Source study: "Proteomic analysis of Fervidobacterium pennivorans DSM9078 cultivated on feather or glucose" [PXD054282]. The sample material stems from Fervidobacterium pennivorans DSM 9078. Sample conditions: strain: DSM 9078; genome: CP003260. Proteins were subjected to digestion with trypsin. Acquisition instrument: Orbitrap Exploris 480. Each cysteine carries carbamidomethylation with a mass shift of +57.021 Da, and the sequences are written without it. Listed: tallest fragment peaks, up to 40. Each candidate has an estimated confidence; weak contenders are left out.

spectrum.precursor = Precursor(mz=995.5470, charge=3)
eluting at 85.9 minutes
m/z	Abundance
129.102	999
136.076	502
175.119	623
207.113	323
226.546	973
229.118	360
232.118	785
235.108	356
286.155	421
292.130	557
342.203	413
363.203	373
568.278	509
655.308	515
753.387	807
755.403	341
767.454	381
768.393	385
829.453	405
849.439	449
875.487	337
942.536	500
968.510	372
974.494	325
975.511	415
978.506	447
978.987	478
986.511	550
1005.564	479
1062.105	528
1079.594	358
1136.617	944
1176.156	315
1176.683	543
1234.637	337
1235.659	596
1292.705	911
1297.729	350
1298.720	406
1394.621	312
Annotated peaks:
y10	1136.617
y12	1292.705
y1	175.119
b11	1235.659
b3	292.130
y19++	1062.105
immonium Y	136.076
y8	942.536
y18++	1005.564
y2-NH3	286.155
b9	975.511
internal DIL	342.203
y7	829.453
y14++	767.454
internal DI	229.118
y9	1079.594
b2	235.108
y23++	1297.729
b16++	875.487
a2	207.113
y21++	1176.156
Putative peptide: YAGVDKDILFLTDLKGVGHLEVNAIQR - 0.99
Modifications: none
Molecular formula: C135H218N36O40
Precursor error: +2.0 ppm
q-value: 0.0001
Protein: Glycosyltransferase (Ferpe_0502, H9UAU7)
Protein positions: 278-304
Protein's organism: Fervidobacterium pennivorans
Stretches of unproven order: Y1-A2, D5-K6, D7-I8, F10-L11, T12-D13, L14-K15, E21-Q26